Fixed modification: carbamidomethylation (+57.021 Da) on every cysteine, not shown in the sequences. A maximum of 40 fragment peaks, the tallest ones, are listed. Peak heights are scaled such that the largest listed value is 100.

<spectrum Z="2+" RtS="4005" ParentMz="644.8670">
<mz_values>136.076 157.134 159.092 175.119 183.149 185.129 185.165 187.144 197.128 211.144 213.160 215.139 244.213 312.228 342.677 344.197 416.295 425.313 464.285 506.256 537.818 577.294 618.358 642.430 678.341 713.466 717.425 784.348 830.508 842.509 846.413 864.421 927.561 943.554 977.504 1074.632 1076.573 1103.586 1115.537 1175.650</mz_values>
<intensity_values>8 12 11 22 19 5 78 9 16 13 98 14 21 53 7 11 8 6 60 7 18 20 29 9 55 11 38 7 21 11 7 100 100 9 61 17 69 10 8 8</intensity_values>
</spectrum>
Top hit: IVVLWTATTER [secure, 99%]
Modifications: none; Error: +0.6 ppm; Matched intensity: 55%; Order not shown by the fragments: T8-E10
Assigned peaks: 159.092 immonium W; 175.119 y1; 185.165 a2; 213.160 b2; 312.228 b3; 425.313 b4; 506.256 y4; 577.294 y5; 678.341 y6; 846.413 y7-H2O; 864.421 y7; 977.504 y8; 1076.573 y9; 1175.650 y10
Further peaks fit a co-eluting peptide: LTFPLVSDIKR (2+, m/z 644.89): 215.139 b2; 416.295 y3; 618.358 y5; 717.425 y6; 830.508 y7; 927.561 y8; 1074.632 y9

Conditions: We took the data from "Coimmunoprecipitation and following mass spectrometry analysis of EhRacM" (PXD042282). The sample material stems from Entamoeba histolytica HM-1:IMSS. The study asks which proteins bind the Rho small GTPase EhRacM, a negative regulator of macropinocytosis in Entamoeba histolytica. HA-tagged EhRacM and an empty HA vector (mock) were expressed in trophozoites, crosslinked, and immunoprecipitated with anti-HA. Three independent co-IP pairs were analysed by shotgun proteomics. enzyme=trypsin. MS used: Orbitrap Fusion Lumos.